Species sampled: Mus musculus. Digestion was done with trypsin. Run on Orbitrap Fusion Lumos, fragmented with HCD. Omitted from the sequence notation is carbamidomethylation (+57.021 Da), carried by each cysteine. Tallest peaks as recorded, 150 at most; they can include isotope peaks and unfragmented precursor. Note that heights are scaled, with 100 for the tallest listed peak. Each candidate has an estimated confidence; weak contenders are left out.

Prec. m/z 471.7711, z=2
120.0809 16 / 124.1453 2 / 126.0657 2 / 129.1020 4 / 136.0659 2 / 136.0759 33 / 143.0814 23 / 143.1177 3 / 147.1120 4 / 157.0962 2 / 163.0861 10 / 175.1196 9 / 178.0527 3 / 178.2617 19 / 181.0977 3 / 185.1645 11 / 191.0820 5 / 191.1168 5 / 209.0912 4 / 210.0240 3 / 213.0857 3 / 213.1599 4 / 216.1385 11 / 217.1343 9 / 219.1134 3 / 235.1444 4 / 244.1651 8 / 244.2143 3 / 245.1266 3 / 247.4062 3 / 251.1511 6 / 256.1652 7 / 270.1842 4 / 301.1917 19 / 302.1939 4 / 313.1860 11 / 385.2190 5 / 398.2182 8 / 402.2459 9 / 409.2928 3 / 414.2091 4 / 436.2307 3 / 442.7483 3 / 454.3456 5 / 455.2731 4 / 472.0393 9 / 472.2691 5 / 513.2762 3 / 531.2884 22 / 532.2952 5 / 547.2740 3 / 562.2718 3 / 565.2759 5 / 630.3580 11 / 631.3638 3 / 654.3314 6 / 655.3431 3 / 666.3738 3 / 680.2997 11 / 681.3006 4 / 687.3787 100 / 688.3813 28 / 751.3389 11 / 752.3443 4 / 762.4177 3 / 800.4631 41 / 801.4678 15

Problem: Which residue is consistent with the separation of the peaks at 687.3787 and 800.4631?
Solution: That is a gap of 113.0844, so it matches leucine or isoleucine (L/I) (residue mass 113.0841).

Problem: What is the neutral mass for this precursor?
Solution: 941.528 Da, where the mass equals 2 times (m/z − 1.00728).

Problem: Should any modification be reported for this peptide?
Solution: Yes: carbamylation on the N-terminus.

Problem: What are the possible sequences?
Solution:
* [+43.0058]-VIGVENLR: 85%

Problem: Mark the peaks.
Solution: internal GV-CO at 129.1020 | b1 at 143.0814 | internal GV at 157.0962 | y1 at 175.1196 | b2 at 256.1652 | b3 at 313.1860 | y3-NH3 at 385.2190 | y3 at 402.2459 | y4-H2O at 513.2762 | y4 at 531.2884 | y4 13C at 532.2952 | y5 at 630.3580 | y5 13C at 631.3638 | b6 at 655.3431 | y6 at 687.3787 | y6 13C at 688.3813 | y7 at 800.4631 | y7 13C at 801.4678

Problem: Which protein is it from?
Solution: Choline dehydrogenase, mitochondrial (Chdh, Q8BJ64), residues 536 to 543.

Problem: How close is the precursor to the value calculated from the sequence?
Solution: Calculated m/z: 471.7720; error: -1.9 ppm.

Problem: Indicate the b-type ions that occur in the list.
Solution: b1, b2, b3 and b6.